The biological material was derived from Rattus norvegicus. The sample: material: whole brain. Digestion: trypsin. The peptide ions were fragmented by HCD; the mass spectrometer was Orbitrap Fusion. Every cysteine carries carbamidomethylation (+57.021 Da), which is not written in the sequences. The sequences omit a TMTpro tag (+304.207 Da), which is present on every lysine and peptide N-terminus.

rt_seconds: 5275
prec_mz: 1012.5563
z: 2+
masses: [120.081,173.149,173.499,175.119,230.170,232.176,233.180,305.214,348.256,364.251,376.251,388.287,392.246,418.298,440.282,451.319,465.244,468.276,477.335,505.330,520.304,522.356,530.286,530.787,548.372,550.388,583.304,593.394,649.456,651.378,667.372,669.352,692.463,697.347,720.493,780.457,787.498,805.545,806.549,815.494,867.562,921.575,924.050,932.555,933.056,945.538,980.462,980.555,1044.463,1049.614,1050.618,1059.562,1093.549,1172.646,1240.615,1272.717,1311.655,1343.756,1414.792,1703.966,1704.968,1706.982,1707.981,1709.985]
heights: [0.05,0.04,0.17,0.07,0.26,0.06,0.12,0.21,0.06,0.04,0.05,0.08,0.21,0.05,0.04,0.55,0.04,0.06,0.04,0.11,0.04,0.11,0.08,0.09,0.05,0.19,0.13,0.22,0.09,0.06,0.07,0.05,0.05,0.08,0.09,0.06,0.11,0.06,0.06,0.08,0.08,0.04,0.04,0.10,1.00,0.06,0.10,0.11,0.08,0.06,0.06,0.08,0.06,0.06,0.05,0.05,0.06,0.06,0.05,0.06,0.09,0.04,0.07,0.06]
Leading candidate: YDNM[Oxidation]AELFAVVK (confidence 99%)
Formula: C80[13C]14H148N16[15N]4O26S | Calculated monoisotopic mass: 2023.0945 Da | Error: +1.7 ppm | Bond coverage: 9 of 11 | Neutral mass: 2023.098 Da | Residues whose order the peaks leave open: M4-E6
Peaks accounted for: {"120.081": "imm F", "305.214": "whole tag", "440.282": "a1", "451.319": "y1", "468.276": "b1", "550.388": "y2", "583.304": "b2", "649.456": "y3", "669.352": "a3", "697.347": "b3", "720.493": "y4", "867.562": "y5", "980.462": "b6-CH4SO", "980.555": "parent-CH4SO^2+", "1044.463": "b6", "1093.549": "b7-CH4SO", "1240.615": "b8-CH4SO", "1311.655": "b9-CH4SO"}